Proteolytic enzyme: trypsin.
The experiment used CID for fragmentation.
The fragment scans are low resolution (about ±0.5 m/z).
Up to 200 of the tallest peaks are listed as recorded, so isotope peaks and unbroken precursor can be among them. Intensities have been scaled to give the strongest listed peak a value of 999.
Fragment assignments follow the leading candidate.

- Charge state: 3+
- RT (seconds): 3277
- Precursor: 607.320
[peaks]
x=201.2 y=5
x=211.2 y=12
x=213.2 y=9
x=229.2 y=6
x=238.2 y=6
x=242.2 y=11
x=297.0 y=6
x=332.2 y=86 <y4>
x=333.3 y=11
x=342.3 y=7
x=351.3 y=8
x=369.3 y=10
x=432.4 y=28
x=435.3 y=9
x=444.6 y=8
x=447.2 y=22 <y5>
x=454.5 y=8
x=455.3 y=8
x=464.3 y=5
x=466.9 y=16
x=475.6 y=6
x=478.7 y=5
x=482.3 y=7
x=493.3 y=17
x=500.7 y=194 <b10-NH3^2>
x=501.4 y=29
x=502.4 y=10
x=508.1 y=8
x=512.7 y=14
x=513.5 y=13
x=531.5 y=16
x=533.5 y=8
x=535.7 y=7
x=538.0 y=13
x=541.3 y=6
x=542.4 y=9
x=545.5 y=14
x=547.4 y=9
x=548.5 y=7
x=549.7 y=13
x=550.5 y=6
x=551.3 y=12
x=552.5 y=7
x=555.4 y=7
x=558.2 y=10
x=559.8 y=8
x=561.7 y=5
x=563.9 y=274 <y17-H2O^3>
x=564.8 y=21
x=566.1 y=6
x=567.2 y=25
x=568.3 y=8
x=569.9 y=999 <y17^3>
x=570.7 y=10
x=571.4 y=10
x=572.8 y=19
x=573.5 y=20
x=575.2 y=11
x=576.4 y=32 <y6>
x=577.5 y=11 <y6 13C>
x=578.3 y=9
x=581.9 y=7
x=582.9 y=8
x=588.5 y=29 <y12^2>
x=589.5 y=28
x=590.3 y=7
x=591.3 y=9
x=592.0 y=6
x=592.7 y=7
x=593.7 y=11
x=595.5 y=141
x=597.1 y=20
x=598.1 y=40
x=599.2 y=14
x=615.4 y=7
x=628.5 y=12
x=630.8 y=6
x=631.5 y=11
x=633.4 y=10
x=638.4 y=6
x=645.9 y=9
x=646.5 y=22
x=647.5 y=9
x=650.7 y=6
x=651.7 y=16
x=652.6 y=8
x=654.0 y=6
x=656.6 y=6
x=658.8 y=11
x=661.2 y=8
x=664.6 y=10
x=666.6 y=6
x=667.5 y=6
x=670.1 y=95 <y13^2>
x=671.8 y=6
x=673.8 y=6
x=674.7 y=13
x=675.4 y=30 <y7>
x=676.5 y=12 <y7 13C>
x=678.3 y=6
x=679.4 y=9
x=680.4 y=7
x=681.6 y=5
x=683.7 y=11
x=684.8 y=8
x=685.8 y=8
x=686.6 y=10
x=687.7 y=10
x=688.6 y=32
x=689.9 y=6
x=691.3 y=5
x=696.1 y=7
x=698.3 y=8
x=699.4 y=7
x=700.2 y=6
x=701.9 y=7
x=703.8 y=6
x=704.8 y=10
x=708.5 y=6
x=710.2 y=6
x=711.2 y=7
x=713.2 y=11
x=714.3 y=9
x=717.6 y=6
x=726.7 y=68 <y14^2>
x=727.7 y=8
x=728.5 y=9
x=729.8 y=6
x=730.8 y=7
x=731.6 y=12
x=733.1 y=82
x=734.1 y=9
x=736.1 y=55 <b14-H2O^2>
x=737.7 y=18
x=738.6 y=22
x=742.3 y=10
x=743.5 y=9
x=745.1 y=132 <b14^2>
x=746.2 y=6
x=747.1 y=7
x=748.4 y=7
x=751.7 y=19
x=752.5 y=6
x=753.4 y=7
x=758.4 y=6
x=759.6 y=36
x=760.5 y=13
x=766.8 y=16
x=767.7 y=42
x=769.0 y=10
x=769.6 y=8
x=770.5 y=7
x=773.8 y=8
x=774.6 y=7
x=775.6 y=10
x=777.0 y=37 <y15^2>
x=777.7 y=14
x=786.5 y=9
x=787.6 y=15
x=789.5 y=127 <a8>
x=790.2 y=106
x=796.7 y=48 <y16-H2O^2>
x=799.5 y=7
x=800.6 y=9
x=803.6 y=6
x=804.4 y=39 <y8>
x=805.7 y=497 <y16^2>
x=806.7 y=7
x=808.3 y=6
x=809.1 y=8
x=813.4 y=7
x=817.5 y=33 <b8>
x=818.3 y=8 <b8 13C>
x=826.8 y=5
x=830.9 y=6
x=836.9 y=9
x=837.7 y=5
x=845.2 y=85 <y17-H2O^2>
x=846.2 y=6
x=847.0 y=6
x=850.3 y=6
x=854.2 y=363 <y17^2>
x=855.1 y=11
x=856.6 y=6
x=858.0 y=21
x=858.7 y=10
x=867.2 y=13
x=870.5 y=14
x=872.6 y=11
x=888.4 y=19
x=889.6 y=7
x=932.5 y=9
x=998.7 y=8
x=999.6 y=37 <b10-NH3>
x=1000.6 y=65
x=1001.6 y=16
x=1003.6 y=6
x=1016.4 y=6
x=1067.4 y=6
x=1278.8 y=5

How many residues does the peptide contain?
Length: 18 residues.

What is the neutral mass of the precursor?
With 1.00728 as the proton mass, (m/z − 1.00728) × 3 = 1818.938 Da.

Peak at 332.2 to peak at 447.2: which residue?
Observed 115.0, residue mass 115.0, matched to aspartate (D).

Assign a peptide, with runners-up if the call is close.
{"LPGTIYTAAKEVEDAGGK": "near certain"}

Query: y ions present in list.
y4, y5, y6, y7, y8, y12, y13, y14, y15, y16 and y17.

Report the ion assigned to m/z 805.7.
The annotation at m/z 805.7 is y16^2, which stands for the last 16 residues (GTIYTAAKEVEDAGGK), charge 2+.